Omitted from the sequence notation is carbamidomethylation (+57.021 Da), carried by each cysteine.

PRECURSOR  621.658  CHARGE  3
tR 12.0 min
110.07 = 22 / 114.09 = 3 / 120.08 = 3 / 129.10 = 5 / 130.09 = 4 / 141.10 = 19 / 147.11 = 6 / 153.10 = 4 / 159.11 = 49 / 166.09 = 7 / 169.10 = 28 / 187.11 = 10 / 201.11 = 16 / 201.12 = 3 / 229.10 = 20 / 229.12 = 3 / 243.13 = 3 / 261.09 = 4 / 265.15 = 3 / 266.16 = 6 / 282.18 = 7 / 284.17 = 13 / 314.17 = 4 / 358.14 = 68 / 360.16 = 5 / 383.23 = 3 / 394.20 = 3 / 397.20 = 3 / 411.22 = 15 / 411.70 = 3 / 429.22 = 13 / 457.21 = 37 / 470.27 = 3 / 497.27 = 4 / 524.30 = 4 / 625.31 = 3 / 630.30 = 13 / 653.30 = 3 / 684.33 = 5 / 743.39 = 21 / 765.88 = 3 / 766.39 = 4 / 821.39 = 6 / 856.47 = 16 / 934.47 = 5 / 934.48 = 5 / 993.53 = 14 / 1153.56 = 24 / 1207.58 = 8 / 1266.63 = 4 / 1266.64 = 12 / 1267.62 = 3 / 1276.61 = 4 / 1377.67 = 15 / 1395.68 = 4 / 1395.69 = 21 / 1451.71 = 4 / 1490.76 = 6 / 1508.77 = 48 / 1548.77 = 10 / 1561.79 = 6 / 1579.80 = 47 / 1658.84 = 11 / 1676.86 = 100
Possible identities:
- SVPAIEICHLLCSVHK - 99%
Matched intensity: 64%
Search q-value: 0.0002
Neutral mass: 1861.952 Da
Annotated peaks: 147.11 is y1 +K, 284.17 is y2 +H, 470.27 is y4 +SV, 630.30 is y5 +C, 743.39 is y6 +L, 856.47 is y7 +L, 993.53 is y8 +H, 497.27 is y8^2+, 1153.56 is y9 +C, 1266.64 is y10 +I, 1395.69 is y11 +E, 1508.77 is y12 +I, 1676.86 is y14 +PA, 187.11 is b2 +SV, 1579.80 is b14, 129.10 is y1-18, 130.09 is y1-17, 266.16 is y2-18, 625.31 is y10-17^2+, 1377.67 is y11-18, 1490.76 is y12-18, 1658.84 is y14-18, 169.10 is b2-18, 1561.79 is b14-18, 159.11 is a2, 243.13 is internal IE, 282.18 is internal PAI, 314.17 is internal AIE, 684.33 is internal PAIEIC, 110.07 is immonium H

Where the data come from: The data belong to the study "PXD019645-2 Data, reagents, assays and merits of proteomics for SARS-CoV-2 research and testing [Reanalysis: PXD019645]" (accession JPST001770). Protease: trypsin. Instrument of acquisition: Orbitrap Fusion Lumos.